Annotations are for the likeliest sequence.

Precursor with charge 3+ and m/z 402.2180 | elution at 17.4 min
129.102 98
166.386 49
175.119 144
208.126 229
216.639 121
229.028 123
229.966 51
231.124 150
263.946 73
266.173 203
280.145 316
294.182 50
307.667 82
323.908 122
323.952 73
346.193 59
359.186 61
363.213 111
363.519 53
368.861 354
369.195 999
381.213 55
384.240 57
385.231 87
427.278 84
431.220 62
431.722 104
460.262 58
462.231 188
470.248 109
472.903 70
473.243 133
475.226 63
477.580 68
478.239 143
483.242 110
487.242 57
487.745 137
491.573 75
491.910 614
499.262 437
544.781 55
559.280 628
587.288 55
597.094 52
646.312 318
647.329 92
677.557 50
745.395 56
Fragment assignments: y5 (559.280), y6 (646.312), y5(2+) (280.145), y4 (462.231), b3 (363.213), y9(2+) (470.248), b3-NH3 (346.193), b4 (460.262), y7 (745.395), int(PPVS) (381.213), int(PPV) (294.182)
Matches:
1) KHPPVSPGRTE (prob. 0.99)
PTMs: none
Chemical formula: C52H85N17O16
Theoretical neutral mass: 1203.6360 Da
Share of listed intensity explained: 26%
Source protein: Ankyrin-2 (ANK2, Q01484)
Taxon: Homo sapiens

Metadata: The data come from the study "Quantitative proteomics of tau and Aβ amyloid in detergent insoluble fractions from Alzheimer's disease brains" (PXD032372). This sample is of Homo sapiens origin. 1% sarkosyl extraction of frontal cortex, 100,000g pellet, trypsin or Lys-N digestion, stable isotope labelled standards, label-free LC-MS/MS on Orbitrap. Sample conditions: material: frontal cortex; clinical group: Alzheimer's disease. enzyme=Lys-N. Acquisition: HCD on Orbitrap Eclipse.